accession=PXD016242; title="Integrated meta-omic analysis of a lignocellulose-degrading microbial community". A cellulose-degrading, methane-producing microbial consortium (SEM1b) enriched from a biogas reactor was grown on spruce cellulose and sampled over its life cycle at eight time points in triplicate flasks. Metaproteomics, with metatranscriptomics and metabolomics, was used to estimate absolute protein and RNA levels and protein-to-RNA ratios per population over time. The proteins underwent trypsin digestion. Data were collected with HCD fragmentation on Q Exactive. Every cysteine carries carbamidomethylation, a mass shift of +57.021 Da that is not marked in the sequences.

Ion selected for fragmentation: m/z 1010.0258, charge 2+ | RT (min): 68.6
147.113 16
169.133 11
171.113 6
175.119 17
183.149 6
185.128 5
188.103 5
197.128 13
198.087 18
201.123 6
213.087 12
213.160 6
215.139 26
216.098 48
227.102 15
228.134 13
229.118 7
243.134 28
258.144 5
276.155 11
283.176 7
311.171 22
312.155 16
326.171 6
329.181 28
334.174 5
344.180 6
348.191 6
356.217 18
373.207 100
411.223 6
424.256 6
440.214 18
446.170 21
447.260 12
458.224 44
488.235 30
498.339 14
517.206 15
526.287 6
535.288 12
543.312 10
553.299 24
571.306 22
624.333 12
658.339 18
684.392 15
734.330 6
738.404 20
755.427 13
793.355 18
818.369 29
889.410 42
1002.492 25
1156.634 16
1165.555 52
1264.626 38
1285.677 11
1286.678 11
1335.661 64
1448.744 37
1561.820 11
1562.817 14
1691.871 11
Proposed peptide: NTLELVAIYLACGLDPEK (75%)
Measured neutral mass: 2018.037 Da
Peak assignments:
| m/z | ion |
|---|---|
| 147.113 | y1 |
| 171.113 | int(VA) |
| 185.128 | int(AI) |
| 188.103 | a2 |
| 197.128 | int(TL-18) |
| 198.087 | b2-18 |
| 201.123 | int(LD-28) |
| 213.087 | int(DP) |
| 213.160 | int(LV) |
| 215.139 | int(TL) |
| 216.098 | b2 |
| 227.102 | int(PE) |
| 229.118 | int(LD) |
| 243.134 | int(LE) |
| 258.144 | y2-18 |
| 276.155 | y2 |
| 311.171 | b3-18 |
| 312.155 | b3-17 |
| 326.171 | int(LDP) |
| 329.181 | b3 |
| 344.180 | int(TLE) |
| 348.191 | int(AIY) |
| 356.217 | int(LEL) |
| 373.207 | y3 |
| 440.214 | b4-18 |
| 446.170 | int(CGLD) |
| 447.260 | int(VAIY) |
| 458.224 | b4 |
| 488.235 | y4 |
| 543.312 | a5 |
| 553.299 | b5-18 |
| 571.306 | b5 |
| 658.339 | y6 |
| 818.369 | y7 |
| 889.410 | y8 |
| 1002.492 | y9 |
| 1165.555 | y10 |
| 1448.744 | y13 |
| 1561.820 | y14 |
| 1562.817 | y14 13C |